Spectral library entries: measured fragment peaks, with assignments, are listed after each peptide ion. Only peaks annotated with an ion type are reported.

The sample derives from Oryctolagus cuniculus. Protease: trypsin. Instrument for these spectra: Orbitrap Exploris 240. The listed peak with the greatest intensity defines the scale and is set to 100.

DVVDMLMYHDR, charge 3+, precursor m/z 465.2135
110.071	10	imm(H)
112.087	2	imm(R-17)
136.076	10	imm(Y)
158.093	1	y1-17
175.119	23	y1
187.108	100	a2
214.107	1	y3(2+)
215.103	26	b2
217.137	10	internal ML-28
219.080	12	internal DM-28
245.132	4	internal ML
247.075	11	internal DM
253.093	3	internal HD
290.148	4	y2
295.639	1	y4(2+)
301.129	4	internal YH
346.144	7	internal VDM
360.159	6	internal DML
361.157	5	y5(2+)
410.178	5	y3-17
416.156	2	internal YHD
417.703	2	y6(2+)
427.206	11	y3
432.170	2	internal MYH
459.224	1	internal VDML
483.219	2	y7(2+)
540.734	2	y8(2+)
547.196	2	internal MYHD
573.241	3	y4-17
590.268	31	y4
721.310	39	y5
817.360	1	y6-17
834.394	21	y6
965.434	8	y7
1080.461	8	y8
Estimated probability: 99%

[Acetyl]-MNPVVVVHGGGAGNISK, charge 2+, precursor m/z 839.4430
110.071	39	imm(H)
129.102	57	y1-18
130.086	25	y1-17
146.064	15	a1
147.113	36	y1
169.133	47	internal PV-28
171.150	14	internal VV-28
174.058	30	b1
197.129	39	internal PV
199.144	10	internal VV
212.104	12	internal NP
234.145	37	y2
288.101	68	b2
296.197	35	internal PVV
311.172	19	internal NPV
357.162	14	a3
385.154	57	b3
395.266	18	internal PVVV
449.231	15	y10(2+)
456.228	39	a4
467.197	13	b4-17
484.223	83	b4
518.294	11	y5
583.291	54	b5
597.831	10	y13(2+)
682.367	16	b6
695.892	23	y15(2+)
703.379	23	y8
760.397	85	y9
879.439	11	y10-18
897.454	100	y10
996.526	65	y11
1095.594	71	y12
1194.659	48	y13
1293.723	12	y14
1331.666	15	b14
1390.782	19	y15
Estimated probability: 99%

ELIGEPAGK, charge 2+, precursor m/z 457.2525
129.102	100	y1-18
130.086	65	y1-17
147.113	77	y1
215.139	18	a2
225.122	8	b2-18
258.145	13	y3-17
372.225	12	y4
558.293	8	y6
654.360	15	y7-17
671.383	37	y7
784.466	14	y8
Estimated probability: 99%

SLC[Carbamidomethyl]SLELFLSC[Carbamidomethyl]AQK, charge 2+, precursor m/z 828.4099
120.081	100	imm(F)
129.102	58	y1-18
130.086	14	y1-17
133.043	54	imm(C(cam))
147.113	30	y1
173.129	53	a2
201.123	34	b2
258.147	9	y2-17
343.144	13	b3-18
346.212	11	y3
361.153	16	b3
506.240	14	y4
593.272	33	y5
706.359	24	y6
853.424	31	y7
966.514	21	y8
1095.558	23	y9
1295.665	11	y11
Estimated probability: 99%